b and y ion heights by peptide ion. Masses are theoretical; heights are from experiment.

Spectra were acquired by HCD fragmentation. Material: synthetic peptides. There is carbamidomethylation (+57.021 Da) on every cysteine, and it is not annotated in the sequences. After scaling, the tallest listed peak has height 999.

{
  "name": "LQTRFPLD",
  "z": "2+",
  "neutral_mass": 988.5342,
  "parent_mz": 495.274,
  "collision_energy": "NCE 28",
  "peakList": [[134.045,70,"y1"],[242.150,260,"b2"],[323.687,120,"b5^2"],[343.198,30,"b3"],[344.182,110,"y3"],[372.214,260,"b6^2"],[428.756,100,"b7^2"],[438.732,70,"y7^2"],[491.250,30,"y4"],[499.299,60,"b4"],[646.367,340,"b5"],[743.420,50,"b6"],[748.399,999,"y6"],[856.504,90,"b7"],[876.457,170,"y7"]]
}

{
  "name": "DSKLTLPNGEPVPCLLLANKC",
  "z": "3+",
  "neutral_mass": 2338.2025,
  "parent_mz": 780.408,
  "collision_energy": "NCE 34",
  "peakList": [[179.048,400,"y1"],[203.066,40,"b2"],[307.143,360,"y2"],[331.161,90,"b3"],[378.219,30,"b7^2"],[416.241,20,"y7^2"],[421.186,320,"y3"],[435.240,40,"b8^2"],[444.245,200,"b4"],[463.751,130,"b9^2"],[492.223,539,"y4"],[528.272,110,"b10^2"],[544.783,999,"y9^2"],[545.293,809,"b5"],[576.798,40,"b11^2"],[605.308,480,"y5"],[626.333,30,"b12^2"],[642.844,50,"y11^2"],[658.377,669,"b6"],[707.365,40,"y12^2"],[718.392,280,"y6"],[755.430,50,"b7"],[831.476,170,"y7"],[841.424,50,"y15^2"],[869.473,40,"b8"],[926.494,60,"b9"],[991.506,100,"y8"],[1055.537,250,"b10"],[1088.559,689,"y9"],[1187.628,20,"y10"],[1251.658,120,"b12"],[1284.680,100,"y11"]]
}

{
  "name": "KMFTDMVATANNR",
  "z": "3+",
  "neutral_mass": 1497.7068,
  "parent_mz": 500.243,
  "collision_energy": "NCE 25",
  "peakList": [[175.119,30,"y1"],[237.625,10,"y4^2"],[288.148,140,"y5^2"],[289.162,30,"y2"],[323.667,90,"y6^2"],[403.205,270,"y3"],[427.201,70,"b7^2"],[474.242,460,"y4"],[513.243,30,"b9^2"],[575.290,819,"y5"],[623.286,340,"b5"],[646.327,929,"y6"],[745.395,70,"y7"],[754.326,999,"b6"],[853.395,480,"b7"],[924.432,130,"b8"],[1025.479,10,"b9"]]
}